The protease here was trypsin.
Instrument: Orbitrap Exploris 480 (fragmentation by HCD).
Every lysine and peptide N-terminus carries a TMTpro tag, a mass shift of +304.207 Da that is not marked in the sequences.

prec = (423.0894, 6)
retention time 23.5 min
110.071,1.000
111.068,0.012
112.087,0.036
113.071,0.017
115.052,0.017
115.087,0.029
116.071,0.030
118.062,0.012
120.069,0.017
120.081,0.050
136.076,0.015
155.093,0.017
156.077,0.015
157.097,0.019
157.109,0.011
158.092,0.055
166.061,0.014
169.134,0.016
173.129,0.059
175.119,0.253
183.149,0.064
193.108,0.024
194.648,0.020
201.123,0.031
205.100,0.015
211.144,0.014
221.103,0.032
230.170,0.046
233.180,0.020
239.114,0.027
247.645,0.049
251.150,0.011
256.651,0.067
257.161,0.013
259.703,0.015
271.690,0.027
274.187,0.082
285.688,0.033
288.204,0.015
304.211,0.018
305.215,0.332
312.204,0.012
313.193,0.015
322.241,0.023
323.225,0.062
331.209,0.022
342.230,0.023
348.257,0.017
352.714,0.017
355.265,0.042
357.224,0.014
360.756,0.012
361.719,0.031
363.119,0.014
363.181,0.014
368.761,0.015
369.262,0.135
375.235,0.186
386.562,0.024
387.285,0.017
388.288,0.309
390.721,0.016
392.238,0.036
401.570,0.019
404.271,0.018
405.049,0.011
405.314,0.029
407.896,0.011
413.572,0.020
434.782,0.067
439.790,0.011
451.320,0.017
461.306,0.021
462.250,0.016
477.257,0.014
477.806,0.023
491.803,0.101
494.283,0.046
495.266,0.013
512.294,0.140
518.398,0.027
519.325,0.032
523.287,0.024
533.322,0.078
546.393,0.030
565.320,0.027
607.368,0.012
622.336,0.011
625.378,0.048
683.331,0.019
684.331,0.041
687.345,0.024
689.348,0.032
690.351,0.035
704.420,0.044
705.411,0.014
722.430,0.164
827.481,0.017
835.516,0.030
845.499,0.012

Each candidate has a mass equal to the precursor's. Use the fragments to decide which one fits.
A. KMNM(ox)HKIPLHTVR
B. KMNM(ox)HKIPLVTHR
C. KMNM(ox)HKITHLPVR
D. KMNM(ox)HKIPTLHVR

KMNM(ox)HKIPLHTVR, labeled A.

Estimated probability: 98%
Fragment ions:
| m/z | ion |
|---|---|
| 175.119 | y1 |
| 274.187 | y2 |
| 375.235 | y3 |
| 512.294 | y4 |
| 256.651 | y4^2 |
| 625.378 | y5 |
| 313.193 | y5^2 |
| 722.430 | y6 |
| 361.719 | y6^2 |
| 835.516 | y7 |
| 369.262 | b1^2 |
| 434.782 | b2^2 |
| 491.803 | b3^2 |
| 565.320 | b4^2 |
| 157.109 | y1-18 |
| 158.092 | y1-17 |
| 257.161 | y2-17 |
| 357.224 | y3-18 |
| 494.283 | y4-18 |
| 495.266 | y4-17 |
| 247.645 | y4-18^2 |
| 607.368 | y5-18 |
| 704.420 | y6-18 |
| 705.411 | y6-17 |
| 352.714 | y6-18^2 |
| 173.129 | TV-28 internal |
| 183.149 | IP-28 internal |
| 201.123 | TV internal |
| 211.144 | IP internal |
| 221.103 | HT-18 internal |
| 239.114 | HT internal |
| 251.150 | LH internal |
| 518.398 | KI-28 internal |
| 546.393 | KI internal |
| 110.071 | imm(H) |
| 112.087 | imm(R-17) |
| 305.215 | whole tag |